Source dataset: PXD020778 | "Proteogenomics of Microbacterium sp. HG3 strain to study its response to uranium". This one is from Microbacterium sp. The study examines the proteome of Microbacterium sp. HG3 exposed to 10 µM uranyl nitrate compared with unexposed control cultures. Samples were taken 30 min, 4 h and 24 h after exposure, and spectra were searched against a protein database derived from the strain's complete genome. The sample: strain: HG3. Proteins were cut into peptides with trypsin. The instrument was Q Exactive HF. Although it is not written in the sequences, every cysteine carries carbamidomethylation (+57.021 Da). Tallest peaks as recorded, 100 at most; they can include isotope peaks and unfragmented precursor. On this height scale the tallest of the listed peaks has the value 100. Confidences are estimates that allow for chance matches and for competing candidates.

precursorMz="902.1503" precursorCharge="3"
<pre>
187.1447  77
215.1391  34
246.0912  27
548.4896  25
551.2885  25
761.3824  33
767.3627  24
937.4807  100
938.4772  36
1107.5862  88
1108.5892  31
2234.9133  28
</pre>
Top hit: TIVEEANSLGAAVTAAVGLGITDFSAAR
Posterior probability: 0.40
Other candidates: TIVEEANSLGAAVTAAVGLGLTDFSAAR, 0.15
Ions assigned for the first candidate: 937.48 (y9) | 1107.59 (y11) | 187.14 (a2) | 938.48 (y9 M+1) | 215.14 (b2) | 1108.59 (y11 M+1) | 551.29 (y5) | 767.36 (y7)